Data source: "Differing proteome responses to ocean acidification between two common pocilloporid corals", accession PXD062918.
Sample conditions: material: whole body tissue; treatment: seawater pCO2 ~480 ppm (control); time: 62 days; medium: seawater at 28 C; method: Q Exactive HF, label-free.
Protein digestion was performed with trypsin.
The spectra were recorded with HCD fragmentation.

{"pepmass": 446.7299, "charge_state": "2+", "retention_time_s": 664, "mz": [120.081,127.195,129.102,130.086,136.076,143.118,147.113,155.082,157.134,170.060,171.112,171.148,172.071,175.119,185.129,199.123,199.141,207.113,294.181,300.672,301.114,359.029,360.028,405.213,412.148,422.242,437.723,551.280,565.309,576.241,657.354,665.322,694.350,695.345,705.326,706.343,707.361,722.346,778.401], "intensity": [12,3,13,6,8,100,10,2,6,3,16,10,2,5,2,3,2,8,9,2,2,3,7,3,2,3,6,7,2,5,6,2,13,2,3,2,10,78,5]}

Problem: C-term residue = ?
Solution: Lysine [K].

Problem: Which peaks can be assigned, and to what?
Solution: 120.08 [immonium F]; 129.10 [y1-H2O]; 130.09 [y1-NH3]; 143.12 [a2]; 147.11 [y1]; 171.11 [b2]; 172.07 [internal GN]; 294.18 [y2]; 301.11 [internal GNE]; 405.21 [y3-NH3]; 422.24 [y3]; 437.72 [parent-H2O^2]; 551.28 [y4]; 665.32 [y5]; 705.33 [y6-NH3]; 722.35 [y6]

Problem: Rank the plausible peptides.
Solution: GIGNEQFK, 99%

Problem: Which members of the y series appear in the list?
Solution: y1, y2, y3, y4, y5 and y6.

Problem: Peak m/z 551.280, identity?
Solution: What appears at m/z 551.280 is y4, namely the last 4 residues (EQFK), charge 1+.